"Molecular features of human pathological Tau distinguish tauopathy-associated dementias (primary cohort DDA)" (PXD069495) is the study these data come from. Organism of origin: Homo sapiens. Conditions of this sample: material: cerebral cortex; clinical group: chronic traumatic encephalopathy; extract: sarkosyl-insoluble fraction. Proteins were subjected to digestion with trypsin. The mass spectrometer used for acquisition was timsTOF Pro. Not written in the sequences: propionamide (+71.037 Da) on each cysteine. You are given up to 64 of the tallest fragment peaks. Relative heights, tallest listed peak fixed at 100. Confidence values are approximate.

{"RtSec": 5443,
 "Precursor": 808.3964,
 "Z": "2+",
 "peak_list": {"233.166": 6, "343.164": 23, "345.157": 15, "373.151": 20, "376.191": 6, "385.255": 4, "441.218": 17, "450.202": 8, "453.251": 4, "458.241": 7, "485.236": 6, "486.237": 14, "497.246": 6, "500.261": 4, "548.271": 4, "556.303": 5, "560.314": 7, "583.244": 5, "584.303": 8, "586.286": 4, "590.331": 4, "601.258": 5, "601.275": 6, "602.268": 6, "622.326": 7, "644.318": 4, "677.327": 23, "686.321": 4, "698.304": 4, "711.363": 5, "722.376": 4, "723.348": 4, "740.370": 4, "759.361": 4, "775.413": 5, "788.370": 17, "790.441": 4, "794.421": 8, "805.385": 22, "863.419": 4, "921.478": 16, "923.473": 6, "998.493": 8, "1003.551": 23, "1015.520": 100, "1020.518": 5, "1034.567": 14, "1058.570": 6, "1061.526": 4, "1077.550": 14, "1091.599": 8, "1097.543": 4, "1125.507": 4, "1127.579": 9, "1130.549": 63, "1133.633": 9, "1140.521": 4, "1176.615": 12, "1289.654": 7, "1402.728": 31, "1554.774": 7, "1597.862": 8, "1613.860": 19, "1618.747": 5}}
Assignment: (pyro)-QNFIDPLQNLCEK
P(correct): 99%
Calculated mass: 1614.7712 Da; Precursor error: +4.4 ppm; Explained intensity: 46%; Cleavages seen: 7 of 12; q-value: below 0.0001; Organism: Homo sapiens; Neutral mass: 1614.778 Da; Order taken from the database: Q1-F3, N9-L10, C11-K13
Matched peaks: 345.157 a3, 373.151 b3, 450.202 y3, 458.241 a4, 486.237 b4, 583.244 b5-H2O, 601.258 b5, 622.326 y10 2+, 677.327 y5, 698.304 b6, 740.370 PLQNLC internal, 788.370 y6-NH3, 805.385 y6, 998.493 y8-NH3, 1015.520 y8, 1130.549 y9